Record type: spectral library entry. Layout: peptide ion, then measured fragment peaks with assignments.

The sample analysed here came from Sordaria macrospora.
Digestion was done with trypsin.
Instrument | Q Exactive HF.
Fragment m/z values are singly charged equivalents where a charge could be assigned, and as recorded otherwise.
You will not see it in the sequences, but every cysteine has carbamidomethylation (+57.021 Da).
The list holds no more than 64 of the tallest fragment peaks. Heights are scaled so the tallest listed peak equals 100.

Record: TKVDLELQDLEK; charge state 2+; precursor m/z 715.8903
101.072 2 Imm-Q
110.072 9
120.081 8
129.103 100 y_1-H2O
130.087 10 y_1-NH3
134.323 1
136.076 7
139.087 1
147.113 17 y_1
155.118 2
158.093 1
175.120 5
183.151 1
185.128 5
186.125 1
187.145 1
195.114 1
201.124 4 DL-CO internal
203.103 5
212.139 8 b_2-H2O
213.124 2 b_2-NH3
224.327 1
224.349 1
227.139 1
229.119 4 DL internal
230.150 25 b_2
231.098 2
233.164 2
237.294 1
242.151 1 LQ internal
243.134 2 LE internal
244.093 1 QD internal
256.165 7
258.145 2 y_2-H2O
276.157 2 y_2
303.206 1
311.209 5 b_3-H2O
328.191 1
329.219 10 b_3
331.194 1
345.225 2
357.179 2
358.161 4 DLE internal
373.210 2 y_6++
389.238 5 y_3
444.246 2 b_4
457.232 2
504.263 5 y_4
515.282 1
572.307 8
621.300 1
632.322 2 y_5
685.392 4
698.372 1
720.863 1
741.350 2
745.405 5 y_6
871.461 1
874.447 5 y_7
875.438 1
987.522 6 y_8
1102.554 14 y_9
1201.626 18 y_10
ID confidence: 0.99

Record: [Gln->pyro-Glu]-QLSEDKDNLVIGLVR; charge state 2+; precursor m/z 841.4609
129.102 58
136.076 6
151.019 5
157.109 6 y_1-H2O
158.092 7 y_1-NH3
158.472 5
160.521 4
175.120 58 y_1
197.760 5
199.072 9 SE-H2O internal
217.082 19 SE internal
226.118 20
244.130 11 DK internal
257.160 8 y_2-NH3
274.188 24 y_2
294.145 5 b_3-H2O
312.156 8 b_3
314.098 6 SED-H2O internal
332.108 21 SED internal
350.982 5
379.895 4
387.276 5 y_3
444.295 100 y_4
553.320 4
557.378 73 y_5
656.448 52 y_6
769.533 9 y_7
781.341 6 b_7-H2O
799.341 9 b_7
883.570 40 y_8
941.453 5
998.604 50 y_9
999.590 19
1341.161 4
1552.158 6
ID confidence: 0.99

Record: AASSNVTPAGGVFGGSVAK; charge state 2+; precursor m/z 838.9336
120.081 3 Imm-F
129.103 5 y_1-H2O
130.087 2 y_1-NH3
143.082 8 b_2
147.113 6 y_1
157.061 4 SS-H2O internal
159.077 3 AS internal
169.097 4 PA internal
175.072 2 SS internal
185.057 2
185.092 4
186.124 5 NV-CO internal
195.076 2
201.124 4 y_2-NH3
202.083 6 SN internal
212.103 4 b_3-H2O
214.120 6 NV internal
218.150 7 y_2
222.170 2
226.119 2 PAG internal
230.114 7 b_3
271.104 3 SSN-H2O internal
283.141 4 PAGG internal
285.157 2 AGGV internal
289.114 7 SSN internal
299.136 4 b_4-H2O
301.150 7 SNV internal
313.151 2
315.166 2 NVT internal
368.156 4
370.173 4
382.208 4 PAGGV internal
385.175 2
386.165 2
388.185 5 SSNV internal
396.148 7
413.179 5 b_5-H2O
414.165 6 b_5-NH3
424.184 4
431.190 5 b_5
442.196 2
459.218 5
461.273 2 y_5
467.231 3
485.240 9
495.220 5
502.265 2 a_6
512.247 4 b_6-H2O
513.229 8 b_6-NH3
518.295 10 y_6
530.257 9 b_6
586.285 2
596.268 4
613.293 5 b_7-H2O
614.288 7
631.306 4 b_7
665.363 14 y_7
811.409 3
878.475 13 y_10
882.444 2
949.511 5 y_11
1046.564 100 y_12
1147.609 39 y_13
1246.685 4 y_14
ID confidence: 0.99